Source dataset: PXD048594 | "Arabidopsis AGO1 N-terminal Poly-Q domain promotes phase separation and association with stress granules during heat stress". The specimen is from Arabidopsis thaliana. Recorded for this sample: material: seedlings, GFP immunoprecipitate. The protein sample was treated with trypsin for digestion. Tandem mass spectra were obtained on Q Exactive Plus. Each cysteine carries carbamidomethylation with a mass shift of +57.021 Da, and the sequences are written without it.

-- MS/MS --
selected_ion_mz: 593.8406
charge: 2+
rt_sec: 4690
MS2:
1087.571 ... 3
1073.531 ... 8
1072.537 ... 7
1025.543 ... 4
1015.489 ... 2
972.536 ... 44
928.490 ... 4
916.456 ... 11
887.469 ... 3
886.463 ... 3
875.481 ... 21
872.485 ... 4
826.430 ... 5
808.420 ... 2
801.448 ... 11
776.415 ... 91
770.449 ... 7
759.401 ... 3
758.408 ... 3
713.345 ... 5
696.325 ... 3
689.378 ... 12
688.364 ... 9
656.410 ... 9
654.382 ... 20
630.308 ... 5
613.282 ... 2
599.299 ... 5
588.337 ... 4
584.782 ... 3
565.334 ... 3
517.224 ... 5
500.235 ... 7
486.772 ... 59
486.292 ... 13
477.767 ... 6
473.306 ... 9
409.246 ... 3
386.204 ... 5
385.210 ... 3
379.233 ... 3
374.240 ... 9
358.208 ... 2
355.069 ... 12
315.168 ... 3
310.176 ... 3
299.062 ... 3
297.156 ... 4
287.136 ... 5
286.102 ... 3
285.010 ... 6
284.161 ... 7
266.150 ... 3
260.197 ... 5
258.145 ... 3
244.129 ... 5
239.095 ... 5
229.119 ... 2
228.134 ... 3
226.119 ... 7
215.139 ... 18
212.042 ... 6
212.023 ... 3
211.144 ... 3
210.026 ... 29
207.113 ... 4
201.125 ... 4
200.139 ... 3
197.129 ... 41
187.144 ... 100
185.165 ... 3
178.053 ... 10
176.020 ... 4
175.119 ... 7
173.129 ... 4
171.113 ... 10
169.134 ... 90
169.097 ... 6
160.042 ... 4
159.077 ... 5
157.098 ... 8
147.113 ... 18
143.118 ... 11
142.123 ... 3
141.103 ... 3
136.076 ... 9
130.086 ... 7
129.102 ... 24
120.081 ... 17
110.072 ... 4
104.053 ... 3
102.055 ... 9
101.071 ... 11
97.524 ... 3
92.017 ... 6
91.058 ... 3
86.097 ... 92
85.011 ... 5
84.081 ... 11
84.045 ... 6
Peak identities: 84.08 imm K-NH3, 86.10 imm L/I, 129.10 y1-H2O, 130.09 y1-NH3, 147.11 y1, 187.14 a2, 197.13 b2-H2O, 200.14 internal NI-CO, 211.14 internal IP, 215.14 b2, 228.13 internal NI, 260.20 y2, 266.15 internal PVS-H2O, 284.16 internal PVS, 374.24 y3, 385.21 internal PVST, 473.31 y4, 477.77 y9-H2O++, 486.77 y9++, 500.24 internal PVSTD, 588.34 y5, 689.38 y6, 758.41 y7-H2O, 776.42 y7, 875.48 y8, 972.54 y9
Best hit: TIPVSTDVNIK (almost certain)
Modifications: none | Elemental formula: C52H91N13O18 | Error: +5.2 ppm | Intensity explained: 53% | Bond coverage: 9 of 10 | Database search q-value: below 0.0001 | Order not fixed by the main ion series: T1-I2